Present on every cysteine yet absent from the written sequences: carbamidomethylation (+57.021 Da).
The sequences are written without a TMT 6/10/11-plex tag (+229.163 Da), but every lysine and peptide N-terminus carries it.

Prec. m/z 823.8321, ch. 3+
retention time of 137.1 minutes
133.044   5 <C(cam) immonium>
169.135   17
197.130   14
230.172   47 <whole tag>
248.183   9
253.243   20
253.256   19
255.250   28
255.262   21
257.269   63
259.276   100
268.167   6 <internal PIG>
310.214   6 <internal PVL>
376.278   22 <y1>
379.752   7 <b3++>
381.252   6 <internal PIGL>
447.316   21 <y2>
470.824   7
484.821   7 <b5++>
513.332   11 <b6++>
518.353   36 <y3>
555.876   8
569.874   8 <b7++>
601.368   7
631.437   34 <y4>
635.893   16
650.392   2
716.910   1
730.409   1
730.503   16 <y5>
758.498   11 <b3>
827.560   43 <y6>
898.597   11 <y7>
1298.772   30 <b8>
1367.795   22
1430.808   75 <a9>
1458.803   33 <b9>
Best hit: GNKPIGLCCIAPVLAAK [99%]
Chemical formula: C102[13C]12H196N25[15N]3O27S2
Explained intensity: 55%
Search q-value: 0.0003
Source protein: Uncharacterized protein (MGAL_10B026695, A0A8B6EWP1)
Protein's organism: Mytilus galloprovincialis
Measured neutral mass: 2468.474 Da
Order not shown by the fragments: G1-K3, P4-I5

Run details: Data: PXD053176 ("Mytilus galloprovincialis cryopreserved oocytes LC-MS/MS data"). The sample was prepared from Mytilus galloprovincialis. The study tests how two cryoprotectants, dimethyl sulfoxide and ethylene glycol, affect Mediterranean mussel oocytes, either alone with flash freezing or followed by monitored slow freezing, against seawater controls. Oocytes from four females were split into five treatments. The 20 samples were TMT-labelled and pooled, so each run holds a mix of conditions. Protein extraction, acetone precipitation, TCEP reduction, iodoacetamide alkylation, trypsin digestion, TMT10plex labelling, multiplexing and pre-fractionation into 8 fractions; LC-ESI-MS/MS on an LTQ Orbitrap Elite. Experimental condition: material: oocytes; multiplexed conditions: seawater control, DMSO 1.5 M, ethylene glycol 1.5 M, each cryoprotectant with flash freezing or monitored slow freezing; fraction: 8. Proteins were digested with trypsin. The mass spectrometer used for acquisition was LTQ Orbitrap Elite.